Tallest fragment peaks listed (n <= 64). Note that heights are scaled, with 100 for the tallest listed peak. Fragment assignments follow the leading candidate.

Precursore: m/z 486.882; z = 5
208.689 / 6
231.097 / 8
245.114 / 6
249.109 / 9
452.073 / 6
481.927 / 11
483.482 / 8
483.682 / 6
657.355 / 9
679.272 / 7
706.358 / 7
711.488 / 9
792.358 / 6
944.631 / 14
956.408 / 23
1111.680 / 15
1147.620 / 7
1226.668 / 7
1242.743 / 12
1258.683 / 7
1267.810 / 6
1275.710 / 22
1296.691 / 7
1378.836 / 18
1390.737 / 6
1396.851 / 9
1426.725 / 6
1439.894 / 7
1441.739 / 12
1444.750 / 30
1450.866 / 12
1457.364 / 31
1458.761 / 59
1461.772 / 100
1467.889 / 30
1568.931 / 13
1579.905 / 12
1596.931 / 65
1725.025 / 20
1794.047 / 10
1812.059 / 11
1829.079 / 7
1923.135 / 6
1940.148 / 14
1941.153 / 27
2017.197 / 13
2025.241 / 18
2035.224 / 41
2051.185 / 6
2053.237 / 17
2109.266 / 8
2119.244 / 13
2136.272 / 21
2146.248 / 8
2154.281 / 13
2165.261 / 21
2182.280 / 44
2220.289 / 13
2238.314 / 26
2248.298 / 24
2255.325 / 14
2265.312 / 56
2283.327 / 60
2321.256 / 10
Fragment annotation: 1596.93 [b14]; 2283.33 [b20]; 2265.31 [b20-H2O]; 2182.28 [b19]; 2035.22 [b18-H2O]; 1467.89 [b13]; 1941.15 [b17 M+1]; 2165.26 [b19-NH3]; 1725.03 [b15]; 2025.24 [a18]; 1378.84 [b12-H2O]; 2053.24 [b18]; 1111.68 [b9]; 1940.15 [b17]; 2255.33 [a20]; 2154.28 [a19]; 1568.93 [a14]; 1450.87 [b13-NH3]; 1579.91 [b14-NH3]; 1812.06 [b16]; 1794.05 [b16-H2O]; 249.11 [y2]; 1396.85 [b12]; 231.10 [y2-H2O]; 706.36 [y6]; 1439.89 [a13]; 1923.14 [b17-NH3]
ID: KATRKRVRDALTAEKSKIETE, probability 0.99
Theoretical neutral mass: 2429.3714 Da | Matched intensity: 50% | Bonds covered: 10 of 20 | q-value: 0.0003 | Species: Homo sapiens | Order taken from the database: K1-D9, A10-T12

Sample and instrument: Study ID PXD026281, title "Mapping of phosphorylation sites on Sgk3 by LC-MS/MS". The sample originates from Homo sapiens. Sample conditions: strain: HEK 293T cells (expression host); material: purified recombinant Sgk3 protein; extract: GluC digest. The proteins underwent Glu-C digestion. What were the spectra measured on? Q Exactive. These are deconvoluted peaks, so an ion of higher charge, the precursor included, can appear at its 1+ m/z.